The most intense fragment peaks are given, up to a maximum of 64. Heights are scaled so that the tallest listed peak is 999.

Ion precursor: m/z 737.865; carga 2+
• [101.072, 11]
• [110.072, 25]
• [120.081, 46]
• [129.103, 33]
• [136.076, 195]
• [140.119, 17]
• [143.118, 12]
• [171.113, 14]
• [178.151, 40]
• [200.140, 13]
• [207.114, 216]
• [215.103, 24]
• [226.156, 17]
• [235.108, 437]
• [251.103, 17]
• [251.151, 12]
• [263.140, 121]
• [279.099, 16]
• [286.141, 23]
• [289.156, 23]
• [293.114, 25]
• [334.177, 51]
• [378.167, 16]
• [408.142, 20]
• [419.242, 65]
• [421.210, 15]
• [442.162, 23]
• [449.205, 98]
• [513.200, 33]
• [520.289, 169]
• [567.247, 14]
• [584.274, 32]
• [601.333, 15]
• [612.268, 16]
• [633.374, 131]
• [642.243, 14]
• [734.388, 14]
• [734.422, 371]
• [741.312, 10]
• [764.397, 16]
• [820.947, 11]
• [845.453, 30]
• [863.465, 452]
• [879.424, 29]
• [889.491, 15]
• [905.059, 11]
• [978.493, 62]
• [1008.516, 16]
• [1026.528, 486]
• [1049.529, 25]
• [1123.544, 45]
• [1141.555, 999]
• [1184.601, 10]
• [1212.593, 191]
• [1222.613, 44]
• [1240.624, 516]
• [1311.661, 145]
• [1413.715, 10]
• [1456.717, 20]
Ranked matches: {"YAVDYETLTRPF": "99%"}
PTMs: none | Elemental formula: C69H99N15O21 | Calculated mass: 1473.7140 Da | Bonds covered: 10 of 11 | Protein: Small ribosomal subunit protein mS34 (MRPS34, P82930) | Protein positions: 34-45 | Species: Homo sapiens | Stretches of unproven order: P11-F12
Peak annotations: y9 1141.555 | y10 1240.624 | y8 1026.528 | y7 863.465 | b2 235.108 | y6 734.422 | a2 207.114 | Y immonium 136.076 | b10 1212.593 | y4 520.289 | y11 1311.661 | y5 633.374 | y2 263.140 | b4 449.205 | y3 419.242 | b3 334.177 | F immonium 120.081 | y9-H2O 1123.544 | y10-H2O 1222.613 | a5 584.274 | y7-H2O 845.453 | internal-YE 293.114 | internal-VD 215.103 | internal-AVD 286.141 | internal-DYE 408.142 | internal-DY-CO 251.103 | internal-VDY 378.167 | y8-H2O 1008.516 | internal-DY 279.099 | b5 612.268 | a4 421.210 | internal-AV 171.113 | internal-AV-CO 143.118 | b6 741.312 | a10 1184.601

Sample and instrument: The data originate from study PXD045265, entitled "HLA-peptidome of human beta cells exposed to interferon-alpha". organism=Homo sapiens. Sample details: strain: ECN90 beta-cell line; material: pancreatic beta cells; treatment: interferon-alpha; fraction: even HPLC fractions pool. The peptides were analyzed without enzymatic digestion. Acquisition was done on Q Exactive HF.